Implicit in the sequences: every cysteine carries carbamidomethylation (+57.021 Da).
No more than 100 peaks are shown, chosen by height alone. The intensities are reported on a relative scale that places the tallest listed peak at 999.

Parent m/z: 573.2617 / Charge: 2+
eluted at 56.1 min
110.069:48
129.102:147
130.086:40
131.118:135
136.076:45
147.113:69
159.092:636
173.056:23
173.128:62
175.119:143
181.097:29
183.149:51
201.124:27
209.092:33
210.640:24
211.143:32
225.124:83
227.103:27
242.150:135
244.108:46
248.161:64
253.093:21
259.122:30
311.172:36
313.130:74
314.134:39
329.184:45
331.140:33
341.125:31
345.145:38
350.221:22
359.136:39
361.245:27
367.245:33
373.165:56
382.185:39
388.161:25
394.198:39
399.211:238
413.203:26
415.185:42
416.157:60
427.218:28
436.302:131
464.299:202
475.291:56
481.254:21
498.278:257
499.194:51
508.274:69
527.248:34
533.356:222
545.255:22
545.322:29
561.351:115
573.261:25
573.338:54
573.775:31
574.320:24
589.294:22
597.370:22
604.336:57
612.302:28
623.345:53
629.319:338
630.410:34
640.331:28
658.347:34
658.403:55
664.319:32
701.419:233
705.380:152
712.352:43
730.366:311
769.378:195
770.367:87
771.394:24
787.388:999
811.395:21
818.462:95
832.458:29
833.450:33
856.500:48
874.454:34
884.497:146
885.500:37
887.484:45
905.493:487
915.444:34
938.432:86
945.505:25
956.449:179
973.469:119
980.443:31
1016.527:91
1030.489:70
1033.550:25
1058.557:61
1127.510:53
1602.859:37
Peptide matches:
- N(+0.98)GWGTMVSHR (prob. 99%)
Mods: deamidation on N1; Chemical formula: C48H72N16O15S; Explained intensity: 47%; Bond coverage: 8 of 9; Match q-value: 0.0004; Precursor neutral mass: 1144.509 Da
Explained peaks: imm. H 110.069, imm. W 159.092, b2+ 173.056, y1+ 175.119, internal GW 244.108, a3+ 331.140, b3-H2O+ 341.125, b3+ 359.136, y3-NH3+ 382.185, a4+ 388.161, y7++ 394.198, y3+ 399.211, b4+ 416.157, y4-NH3+ 481.254, y4+ 498.278, b5-H2O+ 499.194, parent++ 573.261, y5+ 629.319, y6-H2O+ 712.352, y6+ 730.366, y7-H2O+ 769.378, y7-NH3+ 770.367, y7+ 787.388, y8-NH3+ 956.449, y8+ 973.469, y9+ 1030.489

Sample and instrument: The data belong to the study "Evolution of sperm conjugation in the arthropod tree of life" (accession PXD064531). Experimental condition: organism: Cuerna striata; material: spermatostyles (pooled from several males); extract: SDS-PAGE gel slice, in-gel tryptic digest; fraction: gel slice 4. Protein digestion was performed with trypsin. What were the spectra measured on? Orbitrap Fusion Lumos.